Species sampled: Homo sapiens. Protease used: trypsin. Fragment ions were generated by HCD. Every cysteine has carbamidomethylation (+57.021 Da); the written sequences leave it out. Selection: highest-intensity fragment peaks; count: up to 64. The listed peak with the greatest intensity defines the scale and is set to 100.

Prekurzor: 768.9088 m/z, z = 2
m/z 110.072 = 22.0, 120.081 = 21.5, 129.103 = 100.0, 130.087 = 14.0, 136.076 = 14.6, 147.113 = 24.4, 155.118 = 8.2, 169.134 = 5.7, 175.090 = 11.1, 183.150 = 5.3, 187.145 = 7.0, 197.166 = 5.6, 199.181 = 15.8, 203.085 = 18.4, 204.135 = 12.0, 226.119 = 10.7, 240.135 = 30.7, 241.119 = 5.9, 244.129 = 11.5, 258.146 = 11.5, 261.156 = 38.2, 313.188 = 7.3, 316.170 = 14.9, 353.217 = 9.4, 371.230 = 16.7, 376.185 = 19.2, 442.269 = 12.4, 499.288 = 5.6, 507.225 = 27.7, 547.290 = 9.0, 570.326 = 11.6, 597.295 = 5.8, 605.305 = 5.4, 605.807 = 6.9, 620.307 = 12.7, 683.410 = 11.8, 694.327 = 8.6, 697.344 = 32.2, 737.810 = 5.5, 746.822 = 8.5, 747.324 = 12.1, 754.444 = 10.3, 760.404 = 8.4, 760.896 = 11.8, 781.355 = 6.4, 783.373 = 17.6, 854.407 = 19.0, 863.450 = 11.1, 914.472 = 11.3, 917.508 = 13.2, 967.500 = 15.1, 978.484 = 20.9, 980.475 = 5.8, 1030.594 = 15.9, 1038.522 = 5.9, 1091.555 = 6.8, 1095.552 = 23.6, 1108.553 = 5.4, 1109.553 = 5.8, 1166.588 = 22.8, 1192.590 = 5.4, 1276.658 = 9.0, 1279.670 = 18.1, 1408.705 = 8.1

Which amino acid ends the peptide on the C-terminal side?
Lysine, written K.

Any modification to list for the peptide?
No, nothing to report.

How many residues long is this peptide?
14 residues.

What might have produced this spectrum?
KELAGALAYIMDNK [firm, 99%]

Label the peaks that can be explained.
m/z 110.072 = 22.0 [?], 120.081 = 21.5 [?], 129.103 = 100.0 [y1-H2O], 130.087 = 14.0 [y1-NH3], 136.076 = 14.6 [imm(Y)], 147.113 = 24.4 [y1], 155.118 = 8.2 [?], 169.134 = 5.7 [?], 175.090 = 11.1 [?], 183.150 = 5.3 [?], 187.145 = 7.0 [?], 197.166 = 5.6 [?], 199.181 = 15.8 [?], 203.085 = 18.4 [?], 204.135 = 12.0 [?], 226.119 = 10.7 [?], 240.135 = 30.7 [b2-H2O], 241.119 = 5.9 [b2-NH3], 244.129 = 11.5 [y2-NH3], 258.146 = 11.5 [b2], 261.156 = 38.2 [y2], 313.188 = 7.3 [internal LAGA], 316.170 = 14.9 [?], 353.217 = 9.4 [b3-H2O], 371.230 = 16.7 [b3], 376.185 = 19.2 [y3], 442.269 = 12.4 [b4], 499.288 = 5.6 [b5], 507.225 = 27.7 [y4], 547.290 = 9.0 [?], 570.326 = 11.6 [b6], 597.295 = 5.8 [?], 605.305 = 5.4 [?], 605.807 = 6.9 [?], 620.307 = 12.7 [y5], 683.410 = 11.8 [b7], 694.327 = 8.6 [?], 697.344 = 32.2 [?], 737.810 = 5.5 [?], 746.822 = 8.5 [?], 747.324 = 12.1 [?], 754.444 = 10.3 [b8], 760.404 = 8.4 [prec-NH3 2+], 760.896 = 11.8 [?], 781.355 = 6.4 [?], 783.373 = 17.6 [y6], 854.407 = 19.0 [y7], 863.450 = 11.1 [?], 914.472 = 11.3 [?], 917.508 = 13.2 [b9], 967.500 = 15.1 [y8], 978.484 = 20.9 [?], 980.475 = 5.8 [?], 1030.594 = 15.9 [b10], 1038.522 = 5.9 [y9], 1091.555 = 6.8 [?], 1095.552 = 23.6 [y10], 1108.553 = 5.4 [?], 1109.553 = 5.8 [?], 1166.588 = 22.8 [y11], 1192.590 = 5.4 [?], 1276.658 = 9.0 [b12], 1279.670 = 18.1 [y12], 1408.705 = 8.1 [y13]

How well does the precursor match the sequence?
m/z calculated: 768.9082. Resulting error: +0.8 ppm.

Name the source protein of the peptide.
Helicase-like transcription factor (HLTF, Q14527), residues 113 to 126.